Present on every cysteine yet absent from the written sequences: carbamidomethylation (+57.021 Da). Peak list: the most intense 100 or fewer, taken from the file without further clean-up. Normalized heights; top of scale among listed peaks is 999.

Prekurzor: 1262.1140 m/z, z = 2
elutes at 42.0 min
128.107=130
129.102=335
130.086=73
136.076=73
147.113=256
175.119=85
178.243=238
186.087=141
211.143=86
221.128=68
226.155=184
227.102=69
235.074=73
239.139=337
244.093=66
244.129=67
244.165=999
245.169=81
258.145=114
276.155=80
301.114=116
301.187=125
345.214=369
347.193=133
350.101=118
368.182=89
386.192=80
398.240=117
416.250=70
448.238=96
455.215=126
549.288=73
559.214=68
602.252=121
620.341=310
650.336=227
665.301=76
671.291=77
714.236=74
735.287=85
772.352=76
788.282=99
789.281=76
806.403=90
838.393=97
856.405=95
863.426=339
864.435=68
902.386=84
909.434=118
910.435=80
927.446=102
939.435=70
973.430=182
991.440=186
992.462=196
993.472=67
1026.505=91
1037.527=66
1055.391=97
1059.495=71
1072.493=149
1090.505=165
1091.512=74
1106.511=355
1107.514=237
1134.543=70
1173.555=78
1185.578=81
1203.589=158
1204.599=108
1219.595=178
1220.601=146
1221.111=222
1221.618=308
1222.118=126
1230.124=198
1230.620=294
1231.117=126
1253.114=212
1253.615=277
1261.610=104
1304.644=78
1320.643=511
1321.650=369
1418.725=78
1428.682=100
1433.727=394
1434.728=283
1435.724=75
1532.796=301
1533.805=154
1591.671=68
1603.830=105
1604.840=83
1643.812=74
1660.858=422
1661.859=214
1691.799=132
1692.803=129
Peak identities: 147.11 y1 +K, 244.17 y2 +P, 345.21 y3 +T, 416.25 y4 +A, 620.34 y6 +GF, 806.40 y8 +GE, 863.43 y9 +G, 992.46 y10 +E, 1106.51 y11 +N, 1219.60 y12 +L, 1320.64 y13 +T, 1433.73 y14 +I, 1532.80 y15 +V, 1603.83 y16 +A, 1660.86 y17 +G, 386.19 b3 +(ac)-ITE, 735.29 b6 +SM(ox)D, 991.44 b9 +KGA, 1090.51 b10 +V, 1203.59 b11 +I, 1304.64 b12 +T, 129.10 y1-H2O, 130.09 y1-NH3, 226.16 y2-H2O, 398.24 y4-H2O, 239.14 b2-H2O, 368.18 b3-H2O, 455.22 b4-H2O, 602.25 b5-H2O, 671.29 b6-CH4SO, 856.41 b8-CH4SO, 902.39 b8-H2O, 927.45 b9-CH4SO, 973.43 b9-H2O, 1026.51 b10-CH4SO, 1072.49 b10-H2O, 1185.58 b11-H2O, 128.11 a1, 1230.12 precursor-CH4SO 2+, 1253.11 precursor-H2O 2+, 235.07 internal-SM(ox), 244.09 internal-NE, 244.13 internal-DK, 301.11 internal-NEG, 350.10 internal-SM(ox)D, 245.17 y2 M+1, 864.44 y9 M+1, 993.47 y10 M+1, 1091.51 b10 M+1, 1107.51 y11 M+1, 1204.60 b11 M+1, 1220.60 y12 M+1, 1230.62 precursor-CH4SO 2+ M+1, 1231.12 precursor-CH4SO 2+ M+2, 1253.62 precursor-H2O 2+ M+1, 1321.65 y13 M+1, 1434.73 y14 M+1, 1435.72 y14 M+2, 1533.81 y15 M+1, 1604.84 y16 M+1, 1661.86 y17 M+1
Proposed peptide: (ac)-ITESM(ox)DKGAVITLNEGGEGFATPK
Probability: 0.90
Mods: acetylation on the N-terminus and oxidation on M5
Molecular formula: C108H175N27O40S
Calculated mass: 2522.2210 Da
Intensity explained: 73%
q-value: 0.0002

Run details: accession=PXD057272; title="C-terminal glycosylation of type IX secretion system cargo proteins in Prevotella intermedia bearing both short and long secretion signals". Biological source: Prevotella intermedia ATCC 25611 = DSM 20706. Enzyme used for proteolysis: trypsin. Instrument of acquisition: Orbitrap Fusion Lumos.